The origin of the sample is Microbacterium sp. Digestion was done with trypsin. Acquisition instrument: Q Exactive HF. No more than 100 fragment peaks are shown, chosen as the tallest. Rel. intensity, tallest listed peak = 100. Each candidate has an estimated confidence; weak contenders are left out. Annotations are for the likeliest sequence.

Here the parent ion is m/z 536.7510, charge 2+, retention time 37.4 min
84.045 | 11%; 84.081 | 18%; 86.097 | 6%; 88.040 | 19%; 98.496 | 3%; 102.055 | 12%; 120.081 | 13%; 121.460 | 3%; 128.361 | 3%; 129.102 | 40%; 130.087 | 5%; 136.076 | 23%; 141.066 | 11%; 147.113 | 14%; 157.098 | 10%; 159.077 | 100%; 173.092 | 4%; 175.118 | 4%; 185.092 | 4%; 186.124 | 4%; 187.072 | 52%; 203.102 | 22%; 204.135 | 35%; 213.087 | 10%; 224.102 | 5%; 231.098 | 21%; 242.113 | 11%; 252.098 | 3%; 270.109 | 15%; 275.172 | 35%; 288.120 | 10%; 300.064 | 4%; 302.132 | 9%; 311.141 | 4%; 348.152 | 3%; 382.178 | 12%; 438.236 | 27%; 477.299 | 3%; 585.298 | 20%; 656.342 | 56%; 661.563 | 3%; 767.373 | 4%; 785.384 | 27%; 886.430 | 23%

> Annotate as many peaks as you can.
m/z 147.113: y1
m/z 204.135: y2
m/z 275.172: y3
m/z 438.236: y4
m/z 656.342: y6
m/z 785.384: y7
m/z 886.430: y8
m/z 187.072: b2
m/z 288.120: b3
m/z 129.102: y1-H2O
m/z 130.087: y1-NH3
m/z 186.124: y2-H2O
m/z 767.373: y7-H2O
m/z 270.109: b3-H2O
m/z 88.040: a1
m/z 159.077: a2
m/z 173.092: int AT
m/z 203.102: int TE-CO
m/z 213.087: int TE-H2O
m/z 231.098: int TE
m/z 311.141: int FY
m/z 382.178: int AFY
m/z 84.045: imm. E-H2O
m/z 84.081: imm. K-NH3
m/z 102.055: imm. E
m/z 120.081: imm. F
m/z 136.076: imm. Y

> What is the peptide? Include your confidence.
DATEAFYAGK [99%]

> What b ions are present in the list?
b2 and b3.

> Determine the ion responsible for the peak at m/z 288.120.
Ion: b3. m/z: 288.120. Corresponds to the first 3 residues (DAT), charge 1+.

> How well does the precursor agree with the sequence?
The deviation from the calculated m/z of 536.7509 is +0.1 ppm.

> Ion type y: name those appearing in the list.
y1, y2, y3, y4, y6, y7 and y8.